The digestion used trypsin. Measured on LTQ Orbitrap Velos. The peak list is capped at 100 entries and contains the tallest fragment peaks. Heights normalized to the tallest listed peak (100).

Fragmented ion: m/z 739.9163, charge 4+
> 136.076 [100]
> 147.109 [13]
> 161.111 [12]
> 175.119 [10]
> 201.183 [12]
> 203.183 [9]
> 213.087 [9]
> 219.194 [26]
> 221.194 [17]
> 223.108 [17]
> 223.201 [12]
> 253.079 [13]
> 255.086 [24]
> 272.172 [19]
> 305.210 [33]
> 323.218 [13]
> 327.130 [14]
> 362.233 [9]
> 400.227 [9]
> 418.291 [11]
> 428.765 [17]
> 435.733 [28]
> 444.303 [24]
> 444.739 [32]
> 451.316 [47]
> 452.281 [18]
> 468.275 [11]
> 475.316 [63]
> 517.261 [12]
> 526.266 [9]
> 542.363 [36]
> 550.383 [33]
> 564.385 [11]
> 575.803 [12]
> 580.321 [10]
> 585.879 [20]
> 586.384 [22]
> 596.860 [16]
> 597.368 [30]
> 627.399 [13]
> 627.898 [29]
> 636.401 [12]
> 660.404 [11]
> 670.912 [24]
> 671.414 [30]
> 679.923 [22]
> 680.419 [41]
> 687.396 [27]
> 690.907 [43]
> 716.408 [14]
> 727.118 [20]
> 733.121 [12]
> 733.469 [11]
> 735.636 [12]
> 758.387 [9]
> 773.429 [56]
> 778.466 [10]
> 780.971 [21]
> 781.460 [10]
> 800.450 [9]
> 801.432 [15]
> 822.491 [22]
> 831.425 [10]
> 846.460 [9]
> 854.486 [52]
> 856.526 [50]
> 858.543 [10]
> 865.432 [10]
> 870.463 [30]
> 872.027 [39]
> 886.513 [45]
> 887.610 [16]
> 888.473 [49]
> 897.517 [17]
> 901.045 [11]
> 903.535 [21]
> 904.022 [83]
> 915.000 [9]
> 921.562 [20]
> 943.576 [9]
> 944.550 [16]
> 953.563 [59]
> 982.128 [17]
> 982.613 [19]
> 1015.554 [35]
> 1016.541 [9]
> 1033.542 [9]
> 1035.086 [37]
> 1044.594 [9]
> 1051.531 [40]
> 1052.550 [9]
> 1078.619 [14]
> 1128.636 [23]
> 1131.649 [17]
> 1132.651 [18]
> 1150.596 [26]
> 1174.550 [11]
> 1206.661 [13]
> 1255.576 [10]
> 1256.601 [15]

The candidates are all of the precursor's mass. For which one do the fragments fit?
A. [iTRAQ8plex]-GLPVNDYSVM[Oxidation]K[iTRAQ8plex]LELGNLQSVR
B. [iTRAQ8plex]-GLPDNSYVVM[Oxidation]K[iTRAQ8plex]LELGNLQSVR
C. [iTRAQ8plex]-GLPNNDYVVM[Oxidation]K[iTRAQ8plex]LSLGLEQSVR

Chosen: B ([iTRAQ8plex]-GLPDNSYVVM[Oxidation]K[iTRAQ8plex]LELGNLQSVR).

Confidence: 99%
Marked peaks:
m/z 175.119: y1
m/z 716.408: y6
m/z 773.429: y7
m/z 886.513: y8
m/z 1015.554: y9
m/z 1128.636: y10
m/z 780.971: y11^2
m/z 854.486: y12^2
m/z 904.022: y13^2
m/z 953.563: y14^2
m/z 1035.086: y15^2
m/z 1078.619: y16^2
m/z 362.233: b1
m/z 475.316: b2
m/z 687.396: b4
m/z 801.432: b5
m/z 888.473: b6
m/z 1051.531: b7
m/z 1150.596: b8
m/z 915.000: b11^2
m/z 822.491: y12-CH4SO^2
m/z 872.027: y13-CH4SO^2
m/z 921.562: y14-CH4SO^2
m/z 944.550: y14-H2O^2
m/z 870.463: b6-H2O
m/z 327.130: internal PDN
m/z 136.076: imm Y
m/z 305.210: tag ion